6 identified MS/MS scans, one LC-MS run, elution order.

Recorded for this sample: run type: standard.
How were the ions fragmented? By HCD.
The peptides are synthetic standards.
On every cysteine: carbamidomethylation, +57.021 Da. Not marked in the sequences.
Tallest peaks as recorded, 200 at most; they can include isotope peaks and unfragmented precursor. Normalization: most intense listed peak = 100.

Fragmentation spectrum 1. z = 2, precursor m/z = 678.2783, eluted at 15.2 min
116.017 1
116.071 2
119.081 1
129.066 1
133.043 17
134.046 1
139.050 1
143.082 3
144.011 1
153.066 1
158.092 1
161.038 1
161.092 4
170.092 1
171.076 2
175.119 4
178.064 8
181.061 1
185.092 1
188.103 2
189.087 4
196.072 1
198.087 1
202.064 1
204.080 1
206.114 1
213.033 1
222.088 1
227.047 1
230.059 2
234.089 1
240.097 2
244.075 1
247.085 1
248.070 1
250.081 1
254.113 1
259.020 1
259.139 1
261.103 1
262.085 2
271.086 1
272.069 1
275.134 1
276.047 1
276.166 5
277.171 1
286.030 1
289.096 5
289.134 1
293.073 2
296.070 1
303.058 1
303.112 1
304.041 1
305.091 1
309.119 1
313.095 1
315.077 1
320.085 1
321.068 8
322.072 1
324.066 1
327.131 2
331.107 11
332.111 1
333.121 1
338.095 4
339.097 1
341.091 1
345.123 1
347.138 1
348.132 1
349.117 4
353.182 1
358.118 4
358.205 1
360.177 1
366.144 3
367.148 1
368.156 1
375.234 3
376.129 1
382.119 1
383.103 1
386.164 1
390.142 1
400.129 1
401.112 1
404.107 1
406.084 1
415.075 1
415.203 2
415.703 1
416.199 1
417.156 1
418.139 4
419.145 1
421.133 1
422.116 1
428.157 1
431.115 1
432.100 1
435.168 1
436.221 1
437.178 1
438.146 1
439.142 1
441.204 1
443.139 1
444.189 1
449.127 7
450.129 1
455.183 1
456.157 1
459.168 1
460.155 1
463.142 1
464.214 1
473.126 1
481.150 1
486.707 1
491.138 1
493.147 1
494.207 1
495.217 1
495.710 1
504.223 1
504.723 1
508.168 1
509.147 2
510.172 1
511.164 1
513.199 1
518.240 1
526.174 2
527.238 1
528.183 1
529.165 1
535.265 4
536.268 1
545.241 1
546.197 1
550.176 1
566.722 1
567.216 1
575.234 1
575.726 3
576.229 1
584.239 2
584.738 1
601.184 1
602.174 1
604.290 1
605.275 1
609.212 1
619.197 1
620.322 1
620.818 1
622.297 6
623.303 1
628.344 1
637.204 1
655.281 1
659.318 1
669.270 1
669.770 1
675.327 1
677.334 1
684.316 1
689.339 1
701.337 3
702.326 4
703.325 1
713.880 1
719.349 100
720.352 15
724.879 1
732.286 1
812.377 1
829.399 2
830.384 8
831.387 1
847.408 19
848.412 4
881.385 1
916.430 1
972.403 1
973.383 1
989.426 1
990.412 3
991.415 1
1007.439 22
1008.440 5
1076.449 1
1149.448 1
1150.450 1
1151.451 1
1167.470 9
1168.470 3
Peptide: STCCQPSCVTR, 99%
Mods: only the fixed ones | Monoisotopic mass: 1354.5428 Da | Matched intensity: 79%
Fragment annotation: 175.119 -> y1, 276.166 -> y2, 375.234 -> y3, 535.265 -> y4, 622.297 -> y5, 719.349 -> y6, 360.177 -> y6^2, 847.408 -> y7, 1007.439 -> y8, 504.223 -> y8^2, 1167.470 -> y9, 584.239 -> y9^2, 189.087 -> b2, 349.117 -> b3, 509.147 -> b4, 637.204 -> b5, 158.092 -> y1-NH3, 259.139 -> y2-NH3, 358.205 -> y3-NH3, 518.240 -> y4-NH3, 604.290 -> y5-H2O, 605.275 -> y5-NH3, 701.337 -> y6-H2O, 702.326 -> y6-NH3, 829.399 -> y7-H2O, 830.384 -> y7-NH3, 415.203 -> y7-H2O^2, 989.426 -> y8-H2O, 990.412 -> y8-NH3, 495.217 -> y8-H2O^2, 495.710 -> y8-NH3^2, 1149.448 -> y9-H2O, 1150.450 -> y9-NH3, 575.234 -> y9-H2O^2, 575.726 -> y9-NH3^2, 171.076 -> b2-H2O, 331.107 -> b3-H2O, 491.138 -> b4-H2O, 619.197 -> b5-H2O, 161.092 -> a2, 481.150 -> a4, 609.212 -> a5, 669.270 -> parent-H2O^2, 185.092 -> int(PS), 230.059 -> int(SC-H2O), 234.089 -> int(TC-CO), 244.075 -> int(TC-H2O), 248.070 -> int(SC), 261.103 -> int(CQ-CO), 262.085 -> int(TC), 289.096 -> int(CQ), 293.073 -> int(CC-CO), 321.068 -> int(CC), 345.123 -> int(PSC), 347.138 -> int(SCV), 404.107 -> int(TCC-H2O), 422.116 -> int(TCC), 444.189 -> int(PSCV), 449.127 -> int(CCQ), 545.241 -> int(PSCVT), 550.176 -> int(TCCQ), 133.043 -> imm(C(cam)), 134.046 -> imm(C(cam)) iso1, 277.171 -> y2 iso1, 322.072 -> int(CC) iso1, 332.111 -> b3-H2O iso1, 415.703 -> y7-H2O^2 iso1, 450.129 -> int(CCQ) iso1, 504.723 -> y8^2 iso1, 536.268 -> y4 iso1, 576.229 -> y9-NH3^2 iso1, 584.738 -> y9^2 iso1, 623.303 -> y5 iso1, 669.770 -> parent-H2O^2 iso1, 703.325 -> y6-NH3 iso1, 720.352 -> y6 iso1, 831.387 -> y7-NH3 iso1, 848.412 -> y7 iso1, 991.415 -> y8-NH3 iso1, 1008.440 -> y8 iso1, 1151.451 -> y9-NH3 iso1, 1168.470 -> y9 iso1

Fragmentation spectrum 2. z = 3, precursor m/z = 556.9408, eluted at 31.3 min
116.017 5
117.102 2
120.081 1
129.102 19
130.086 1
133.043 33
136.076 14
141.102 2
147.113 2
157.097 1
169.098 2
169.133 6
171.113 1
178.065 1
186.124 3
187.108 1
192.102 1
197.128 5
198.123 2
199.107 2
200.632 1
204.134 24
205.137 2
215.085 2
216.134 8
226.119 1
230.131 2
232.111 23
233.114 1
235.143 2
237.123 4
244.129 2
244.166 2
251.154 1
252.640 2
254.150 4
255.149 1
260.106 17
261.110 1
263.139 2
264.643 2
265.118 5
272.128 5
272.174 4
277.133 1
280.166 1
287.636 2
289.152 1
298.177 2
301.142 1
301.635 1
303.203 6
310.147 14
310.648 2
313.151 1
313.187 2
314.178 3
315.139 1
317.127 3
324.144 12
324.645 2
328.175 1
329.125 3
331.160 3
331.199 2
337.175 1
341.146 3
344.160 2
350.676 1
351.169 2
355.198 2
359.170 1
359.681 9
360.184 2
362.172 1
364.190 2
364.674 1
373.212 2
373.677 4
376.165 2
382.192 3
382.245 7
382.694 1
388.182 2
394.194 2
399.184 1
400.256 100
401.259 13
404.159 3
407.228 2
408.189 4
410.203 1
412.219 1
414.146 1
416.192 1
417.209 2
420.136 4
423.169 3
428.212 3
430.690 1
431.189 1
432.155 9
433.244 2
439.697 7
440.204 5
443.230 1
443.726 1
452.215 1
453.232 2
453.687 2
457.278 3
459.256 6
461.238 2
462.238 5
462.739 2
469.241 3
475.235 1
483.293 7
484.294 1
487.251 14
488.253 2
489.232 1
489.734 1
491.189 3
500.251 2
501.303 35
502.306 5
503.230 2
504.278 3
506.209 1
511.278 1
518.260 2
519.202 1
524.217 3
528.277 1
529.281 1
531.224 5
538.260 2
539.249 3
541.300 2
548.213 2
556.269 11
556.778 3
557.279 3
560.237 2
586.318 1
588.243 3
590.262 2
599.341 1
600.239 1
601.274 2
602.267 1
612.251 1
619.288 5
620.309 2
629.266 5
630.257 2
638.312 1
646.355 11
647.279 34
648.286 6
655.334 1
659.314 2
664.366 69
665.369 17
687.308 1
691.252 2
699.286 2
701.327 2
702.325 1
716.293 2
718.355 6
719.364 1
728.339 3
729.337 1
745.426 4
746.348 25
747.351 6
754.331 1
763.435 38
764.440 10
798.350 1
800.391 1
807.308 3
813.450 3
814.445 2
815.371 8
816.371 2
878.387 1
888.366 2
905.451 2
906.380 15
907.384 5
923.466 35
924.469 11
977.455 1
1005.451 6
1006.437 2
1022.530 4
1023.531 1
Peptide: SKDGVCVCVYTPVGK, 99%
Mods: only the fixed ones | Monoisotopic mass: 1667.8011 Da | Matched intensity: 76%
Fragment annotation: 147.113 -> y1, 204.134 -> y2, 303.203 -> y3, 400.256 -> y4, 200.632 -> y4^2, 501.303 -> y5, 251.154 -> y5^2, 664.366 -> y6, 763.435 -> y7, 923.466 -> y8, 462.238 -> y8^2, 1022.530 -> y9, 216.134 -> b2, 331.160 -> b3, 388.182 -> b4, 487.251 -> b5, 244.129 -> b5^2, 647.279 -> b6, 324.144 -> b6^2, 746.348 -> b7, 373.677 -> b7^2, 906.380 -> b8, 1005.451 -> b9, 503.230 -> b9^2, 129.102 -> y1-H2O, 130.086 -> y1-NH3, 186.124 -> y2-H2O, 187.108 -> y2-NH3, 382.245 -> y4-H2O, 483.293 -> y5-H2O, 646.355 -> y6-H2O, 745.426 -> y7-H2O, 373.212 -> y7-H2O^2, 905.451 -> y8-H2O, 453.232 -> y8-H2O^2, 198.123 -> b2-H2O, 199.107 -> b2-NH3, 313.151 -> b3-H2O, 469.241 -> b5-H2O, 629.266 -> b6-H2O, 630.257 -> b6-NH3, 315.139 -> b6-H2O^2, 728.339 -> b7-H2O, 364.674 -> b7-H2O^2, 888.366 -> b8-H2O, 459.256 -> a5, 619.288 -> a6, 718.355 -> a7, 878.387 -> a8, 977.455 -> a9, 157.097 -> int(GV), 169.133 -> int(PV-CO), 197.128 -> int(PV), 232.111 -> int(VC-CO), 235.143 -> int(VY-CO), 237.123 -> int(YT-CO), 254.150 -> int(PVG), 260.106 -> int(VC), 263.139 -> int(VY), 265.118 -> int(YT), 280.166 -> int(TPV-H2O), 298.177 -> int(TPV), 317.127 -> int(GVC), 344.160 -> int(YTP-H2O), 355.198 -> int(TPVG), 362.172 -> int(YTP), 420.136 -> int(CVC), 423.169 -> int(CVY), 432.155 -> int(DGVC), 461.238 -> int(VYTP), 519.202 -> int(VCVC), 524.217 -> int(CVYT), 133.043 -> imm(C(cam)), 136.076 -> imm(Y), 205.137 -> y2 iso1, 233.114 -> int(VC-CO) iso1, 261.110 -> int(VC) iso1, 324.645 -> b6^2 iso1, 401.259 -> y4 iso1, 462.739 -> y8^2 iso1, 484.294 -> y5-H2O iso1, 488.253 -> b5 iso1, 502.306 -> y5 iso1, 648.286 -> b6 iso1, 665.369 -> y6 iso1, 719.364 -> a7 iso1, 729.337 -> b7-H2O iso1, 747.351 -> b7 iso1, 764.440 -> y7 iso1, 907.384 -> b8 iso1, 924.469 -> y8 iso1, 1023.531 -> y9 iso1

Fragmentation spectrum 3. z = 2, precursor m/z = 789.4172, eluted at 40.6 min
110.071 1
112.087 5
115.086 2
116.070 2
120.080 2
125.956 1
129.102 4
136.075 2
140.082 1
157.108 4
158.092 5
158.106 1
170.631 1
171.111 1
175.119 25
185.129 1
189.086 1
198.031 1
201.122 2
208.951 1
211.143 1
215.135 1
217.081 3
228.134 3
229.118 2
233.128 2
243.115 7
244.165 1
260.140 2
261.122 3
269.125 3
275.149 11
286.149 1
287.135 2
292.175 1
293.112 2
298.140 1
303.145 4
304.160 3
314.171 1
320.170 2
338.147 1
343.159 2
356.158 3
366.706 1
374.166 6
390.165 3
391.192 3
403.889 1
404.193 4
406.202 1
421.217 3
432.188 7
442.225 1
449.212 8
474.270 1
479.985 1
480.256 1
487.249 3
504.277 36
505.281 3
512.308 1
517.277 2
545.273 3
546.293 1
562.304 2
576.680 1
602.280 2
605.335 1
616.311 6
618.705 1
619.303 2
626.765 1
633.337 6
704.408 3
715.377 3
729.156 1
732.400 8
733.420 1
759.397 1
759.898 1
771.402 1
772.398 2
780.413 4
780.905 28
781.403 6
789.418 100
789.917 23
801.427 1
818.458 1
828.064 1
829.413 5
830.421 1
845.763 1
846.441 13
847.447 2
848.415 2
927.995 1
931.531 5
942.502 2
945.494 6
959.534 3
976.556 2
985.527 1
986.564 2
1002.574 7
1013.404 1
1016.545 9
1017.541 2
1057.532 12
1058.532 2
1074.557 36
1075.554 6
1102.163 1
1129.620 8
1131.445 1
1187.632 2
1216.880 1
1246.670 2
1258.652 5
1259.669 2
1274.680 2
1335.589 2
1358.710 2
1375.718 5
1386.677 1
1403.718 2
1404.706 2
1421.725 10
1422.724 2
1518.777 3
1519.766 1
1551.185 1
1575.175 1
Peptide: RYEIAVNLDLSER, 99%
Mods: none | Monoisotopic mass: 1576.8209 Da | Matched intensity: 80%
Fragment annotation: 175.119 -> y1, 304.160 -> y2, 391.192 -> y3, 504.277 -> y4, 619.303 -> y5, 945.494 -> y8, 1016.545 -> y9, 1129.620 -> y10, 1258.652 -> y11, 1421.725 -> y12, 320.170 -> b2, 449.212 -> b3, 562.304 -> b4, 633.337 -> b5, 732.400 -> b6, 366.706 -> b6^2, 846.441 -> b7, 959.534 -> b8, 1074.557 -> b9, 1187.632 -> b10, 1274.680 -> b11, 1403.718 -> b12, 157.108 -> y1-H2O, 158.092 -> y1-NH3, 286.149 -> y2-H2O, 287.135 -> y2-NH3, 374.166 -> y3-NH3, 487.249 -> y4-NH3, 602.280 -> y5-NH3, 1404.706 -> y12-NH3, 303.145 -> b2-NH3, 432.188 -> b3-NH3, 545.273 -> b4-NH3, 616.311 -> b5-NH3, 715.377 -> b6-NH3, 829.413 -> b7-NH3, 942.502 -> b8-NH3, 1057.532 -> b9-NH3, 1386.677 -> b12-NH3, 292.175 -> a2, 421.217 -> a3, 605.335 -> a5, 704.408 -> a6, 931.531 -> a8, 1246.670 -> a11, 1375.718 -> a12, 780.413 -> parent-H2O^2, 780.905 -> parent-NH3^2, 789.418 -> parent^2, 171.111 -> int(AV), 185.129 -> int(IA), 189.086 -> int(SE-CO), 201.122 -> int(LS), 217.081 -> int(SE), 228.134 -> int(NL), 229.118 -> int(LD), 293.112 -> int(YE), 314.171 -> int(EIA), 343.159 -> int(NLD), 442.225 -> int(VNLD), 112.087 -> imm(R-NH3), 136.075 -> imm(Y), 505.281 -> y4 iso1, 781.403 -> parent-NH3^2 iso1, 789.917 -> parent^2 iso1, 830.421 -> b7-NH3 iso1, 847.447 -> b7 iso1, 1017.541 -> y9 iso1, 1058.532 -> b9-NH3 iso1, 1075.554 -> b9 iso1, 1422.724 -> y12 iso1

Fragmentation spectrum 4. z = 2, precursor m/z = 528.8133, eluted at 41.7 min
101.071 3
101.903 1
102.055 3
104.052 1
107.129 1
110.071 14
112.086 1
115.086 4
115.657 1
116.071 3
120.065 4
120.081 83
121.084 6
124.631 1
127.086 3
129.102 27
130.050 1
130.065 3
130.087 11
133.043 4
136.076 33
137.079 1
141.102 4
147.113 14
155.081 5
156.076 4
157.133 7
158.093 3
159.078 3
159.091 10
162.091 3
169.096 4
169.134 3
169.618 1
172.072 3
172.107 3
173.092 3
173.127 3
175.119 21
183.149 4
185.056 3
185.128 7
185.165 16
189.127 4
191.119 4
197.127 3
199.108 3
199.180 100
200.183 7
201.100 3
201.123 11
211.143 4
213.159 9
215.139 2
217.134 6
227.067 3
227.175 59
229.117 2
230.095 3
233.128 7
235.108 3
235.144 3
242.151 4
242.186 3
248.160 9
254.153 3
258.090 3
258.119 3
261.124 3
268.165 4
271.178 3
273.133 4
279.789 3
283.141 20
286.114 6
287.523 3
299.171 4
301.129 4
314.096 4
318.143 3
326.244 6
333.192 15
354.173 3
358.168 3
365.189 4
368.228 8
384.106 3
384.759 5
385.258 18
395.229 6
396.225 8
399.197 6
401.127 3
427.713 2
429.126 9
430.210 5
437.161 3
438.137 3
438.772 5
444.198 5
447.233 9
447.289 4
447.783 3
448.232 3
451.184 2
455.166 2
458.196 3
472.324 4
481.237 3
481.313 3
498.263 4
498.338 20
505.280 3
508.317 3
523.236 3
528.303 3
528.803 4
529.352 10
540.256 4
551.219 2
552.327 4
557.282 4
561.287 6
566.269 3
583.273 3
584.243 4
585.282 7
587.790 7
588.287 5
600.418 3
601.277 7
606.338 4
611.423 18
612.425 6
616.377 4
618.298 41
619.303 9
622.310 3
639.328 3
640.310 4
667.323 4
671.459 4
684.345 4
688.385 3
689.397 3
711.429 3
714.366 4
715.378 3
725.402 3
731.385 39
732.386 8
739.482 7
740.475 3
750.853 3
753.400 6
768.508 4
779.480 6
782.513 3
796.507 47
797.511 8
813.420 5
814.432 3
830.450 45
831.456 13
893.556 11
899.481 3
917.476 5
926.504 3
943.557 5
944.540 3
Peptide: IIVLGNNWK, 99%
Mods: none | Monoisotopic mass: 1055.6128 Da | Matched intensity: 35%
Fragment annotation: 147.113 -> y1, 333.192 -> y2, 447.233 -> y3, 618.298 -> y5, 731.385 -> y6, 830.450 -> y7, 227.175 -> b2, 326.244 -> b3, 129.102 -> y1-H2O, 130.087 -> y1-NH3, 430.210 -> y3-NH3, 601.277 -> y5-NH3, 813.420 -> y7-NH3, 926.504 -> y8-NH3, 199.180 -> a2, 286.114 -> int(GNN), 399.197 -> int(LGNN), 159.091 -> imm(W), 200.183 -> a2 iso1, 619.303 -> y5 iso1, 732.386 -> y6 iso1, 831.456 -> y7 iso1

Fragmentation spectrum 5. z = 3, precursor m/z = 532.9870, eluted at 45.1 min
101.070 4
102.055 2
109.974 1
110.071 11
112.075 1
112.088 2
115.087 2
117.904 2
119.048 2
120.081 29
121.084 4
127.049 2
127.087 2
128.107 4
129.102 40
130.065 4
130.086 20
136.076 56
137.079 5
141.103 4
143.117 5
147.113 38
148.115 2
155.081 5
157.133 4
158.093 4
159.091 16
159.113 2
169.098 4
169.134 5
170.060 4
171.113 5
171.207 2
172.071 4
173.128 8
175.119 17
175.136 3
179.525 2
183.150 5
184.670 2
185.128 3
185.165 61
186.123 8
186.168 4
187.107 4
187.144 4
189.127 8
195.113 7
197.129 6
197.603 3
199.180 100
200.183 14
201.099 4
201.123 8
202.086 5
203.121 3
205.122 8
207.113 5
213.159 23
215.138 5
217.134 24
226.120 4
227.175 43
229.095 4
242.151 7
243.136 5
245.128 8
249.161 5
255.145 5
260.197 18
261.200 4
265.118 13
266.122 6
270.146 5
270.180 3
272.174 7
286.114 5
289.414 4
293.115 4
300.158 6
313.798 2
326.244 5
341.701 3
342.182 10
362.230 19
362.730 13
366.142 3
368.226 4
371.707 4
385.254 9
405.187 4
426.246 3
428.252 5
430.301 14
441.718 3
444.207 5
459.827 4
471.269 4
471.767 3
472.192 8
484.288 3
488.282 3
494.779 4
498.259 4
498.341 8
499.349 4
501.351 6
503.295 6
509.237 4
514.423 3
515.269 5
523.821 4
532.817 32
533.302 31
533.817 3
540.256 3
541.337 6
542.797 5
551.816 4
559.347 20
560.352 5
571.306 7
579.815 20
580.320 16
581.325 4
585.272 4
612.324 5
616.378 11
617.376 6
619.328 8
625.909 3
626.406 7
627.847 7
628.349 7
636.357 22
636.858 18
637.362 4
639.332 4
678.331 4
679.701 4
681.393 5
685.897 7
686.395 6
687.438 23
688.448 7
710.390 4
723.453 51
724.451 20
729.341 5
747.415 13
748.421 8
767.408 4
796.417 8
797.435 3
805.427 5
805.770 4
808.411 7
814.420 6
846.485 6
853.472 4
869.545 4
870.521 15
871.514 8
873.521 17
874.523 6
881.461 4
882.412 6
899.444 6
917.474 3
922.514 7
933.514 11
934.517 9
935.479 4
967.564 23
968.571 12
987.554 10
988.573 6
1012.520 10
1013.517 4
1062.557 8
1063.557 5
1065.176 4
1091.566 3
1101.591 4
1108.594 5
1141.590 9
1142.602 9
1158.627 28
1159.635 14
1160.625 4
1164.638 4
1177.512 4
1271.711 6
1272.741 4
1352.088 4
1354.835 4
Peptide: IIVLGNNWKEGLLK, 99%
Mods: none | Monoisotopic mass: 1595.9399 Da | Matched intensity: 36%
Fragment annotation: 147.113 -> y1, 260.197 -> y2, 187.144 -> y3^2, 430.301 -> y4, 559.347 -> y5, 687.438 -> y6, 873.521 -> y7, 987.554 -> y8, 1101.591 -> y9, 1158.627 -> y10, 579.815 -> y10^2, 1271.711 -> y11, 636.357 -> y11^2, 685.897 -> y12^2, 227.175 -> b2, 326.244 -> b3, 129.102 -> y1-H2O, 130.086 -> y1-NH3, 541.337 -> y5-H2O, 428.252 -> y7-H2O^2, 542.797 -> y9-NH3^2, 1141.590 -> y10-NH3, 571.306 -> y10-NH3^2, 627.847 -> y11-NH3^2, 199.180 -> a2, 270.180 -> int(VLG), 286.114 -> int(GNN), 472.192 -> int(GNNW), 102.055 -> imm(E), 159.091 -> imm(W), 148.115 -> y1 iso1, 200.183 -> a2 iso1, 261.200 -> y2 iso1, 560.352 -> y5 iso1, 580.320 -> y10^2 iso1, 628.349 -> y11-NH3^2 iso1, 636.858 -> y11^2 iso1, 637.362 -> y11^2 iso2, 686.395 -> y12^2 iso1, 688.448 -> y6 iso1, 874.523 -> y7 iso1, 1142.602 -> y10-NH3 iso1, 1159.635 -> y10 iso1

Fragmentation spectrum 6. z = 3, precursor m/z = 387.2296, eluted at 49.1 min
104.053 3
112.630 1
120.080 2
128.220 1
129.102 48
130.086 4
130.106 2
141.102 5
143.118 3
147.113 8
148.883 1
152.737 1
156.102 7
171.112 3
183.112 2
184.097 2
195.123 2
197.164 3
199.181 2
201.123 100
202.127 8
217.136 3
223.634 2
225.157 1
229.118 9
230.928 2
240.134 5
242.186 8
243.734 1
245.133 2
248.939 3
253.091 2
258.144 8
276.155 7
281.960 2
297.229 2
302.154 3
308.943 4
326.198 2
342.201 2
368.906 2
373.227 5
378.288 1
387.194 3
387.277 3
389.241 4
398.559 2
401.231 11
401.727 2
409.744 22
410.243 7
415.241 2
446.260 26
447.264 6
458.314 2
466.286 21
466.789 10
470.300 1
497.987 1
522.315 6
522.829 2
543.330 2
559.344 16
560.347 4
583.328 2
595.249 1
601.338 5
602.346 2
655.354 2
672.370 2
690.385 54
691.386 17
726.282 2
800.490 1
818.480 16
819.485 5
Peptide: DIIKMLGLEK, 99%
Mods: none | Monoisotopic mass: 1158.6682 Da | Matched intensity: 86%
Fragment annotation: 147.113 -> y1, 276.155 -> y2, 389.241 -> y3, 195.123 -> y3^2, 446.260 -> y4, 223.634 -> y4^2, 559.344 -> y5, 690.385 -> y6, 818.480 -> y7, 409.744 -> y7^2, 466.286 -> y8^2, 522.829 -> y9^2, 229.118 -> b2, 342.201 -> b3, 470.300 -> b4, 601.338 -> b5, 129.102 -> y1-H2O, 130.086 -> y1-NH3, 258.144 -> y2-H2O, 672.370 -> y6-H2O, 401.231 -> y7-NH3^2, 583.328 -> b5-H2O, 201.123 -> a2, 143.118 -> int(LG-CO), 171.112 -> int(LG), 217.136 -> int(ML-CO), 242.186 -> int(IK), 245.133 -> int(ML), 302.154 -> int(MLG), 373.227 -> int(IKM), 104.053 -> imm(M), 130.106 -> y1-H2O iso1, 202.127 -> a2 iso1, 410.243 -> y7^2 iso1, 447.264 -> y4 iso1, 466.789 -> y8^2 iso1, 560.347 -> y5 iso1, 602.346 -> b5 iso1, 691.386 -> y6 iso1, 819.485 -> y7 iso1